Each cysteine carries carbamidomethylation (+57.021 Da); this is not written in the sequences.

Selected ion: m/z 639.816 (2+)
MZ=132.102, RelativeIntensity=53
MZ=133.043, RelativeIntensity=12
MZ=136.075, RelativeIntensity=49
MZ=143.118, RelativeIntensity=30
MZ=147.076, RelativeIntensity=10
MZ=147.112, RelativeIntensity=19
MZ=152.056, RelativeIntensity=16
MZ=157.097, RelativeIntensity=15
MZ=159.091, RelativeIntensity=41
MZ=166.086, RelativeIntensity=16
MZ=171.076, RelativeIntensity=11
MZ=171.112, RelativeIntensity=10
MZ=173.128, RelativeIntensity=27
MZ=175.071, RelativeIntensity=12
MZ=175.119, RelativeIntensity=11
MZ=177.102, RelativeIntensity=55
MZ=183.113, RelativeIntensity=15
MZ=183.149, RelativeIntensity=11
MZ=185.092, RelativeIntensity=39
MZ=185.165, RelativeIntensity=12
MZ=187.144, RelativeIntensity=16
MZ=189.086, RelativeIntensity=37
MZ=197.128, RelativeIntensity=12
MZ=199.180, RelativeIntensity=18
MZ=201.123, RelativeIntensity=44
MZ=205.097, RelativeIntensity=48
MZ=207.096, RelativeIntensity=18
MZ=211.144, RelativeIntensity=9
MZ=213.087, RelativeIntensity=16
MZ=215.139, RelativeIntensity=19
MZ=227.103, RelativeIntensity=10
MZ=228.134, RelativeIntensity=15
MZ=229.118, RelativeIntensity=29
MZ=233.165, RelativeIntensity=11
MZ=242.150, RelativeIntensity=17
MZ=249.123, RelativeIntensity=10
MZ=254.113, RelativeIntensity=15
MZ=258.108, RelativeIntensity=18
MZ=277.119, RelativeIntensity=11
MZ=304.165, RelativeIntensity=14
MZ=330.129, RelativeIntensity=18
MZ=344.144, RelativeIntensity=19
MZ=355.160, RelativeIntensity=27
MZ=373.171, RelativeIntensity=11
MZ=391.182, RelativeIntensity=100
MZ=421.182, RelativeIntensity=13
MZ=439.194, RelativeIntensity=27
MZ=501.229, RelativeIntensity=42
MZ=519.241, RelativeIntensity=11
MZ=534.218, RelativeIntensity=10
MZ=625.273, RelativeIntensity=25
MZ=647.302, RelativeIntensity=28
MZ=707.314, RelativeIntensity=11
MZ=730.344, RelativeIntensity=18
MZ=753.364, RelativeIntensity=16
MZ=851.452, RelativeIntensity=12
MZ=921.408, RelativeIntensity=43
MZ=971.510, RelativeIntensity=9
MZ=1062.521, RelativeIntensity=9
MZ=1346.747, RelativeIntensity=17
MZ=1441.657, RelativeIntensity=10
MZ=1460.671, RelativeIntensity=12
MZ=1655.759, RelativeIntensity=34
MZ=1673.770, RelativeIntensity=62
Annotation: 207.096 y2 +ST, 391.182 y4 +PS, 519.241 y5 +Q, 205.097 b2 +GF, 304.165 b3 +V, 534.218 b5 +DD, 647.302 b6 +I, 189.086 y2-H2O, 373.171 y4-H2O, 501.229 y5-H2O, 177.102 a2, 330.129 VDD internal, 344.144 DDI internal
Suggested sequence: GFVDDIIQPSST (prob. 0.99)
PTMs: none
Chemical formula: C56H87N13O21
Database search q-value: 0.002
Source protein: Propionyl-CoA carboxylase beta chain, mitochondrial (Pccb, Q99MN9)
Protein's organism: Mus musculus
Precursor neutral mass: 1277.617 Da
Termini: one end was not made by the enzyme
Residues the ladder does not order: G1-F2, P9-S10, S11-T12

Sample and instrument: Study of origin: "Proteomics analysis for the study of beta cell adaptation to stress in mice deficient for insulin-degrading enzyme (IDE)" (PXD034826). Species sampled: Mus musculus. Sample details: strain: NOD; material: pancreatic islets. Cleaved with trypsin. MS/MS acquired on timsTOF. Peaks come from MaxQuant's processed lists, in which most multiply charged fragments are given as 1+.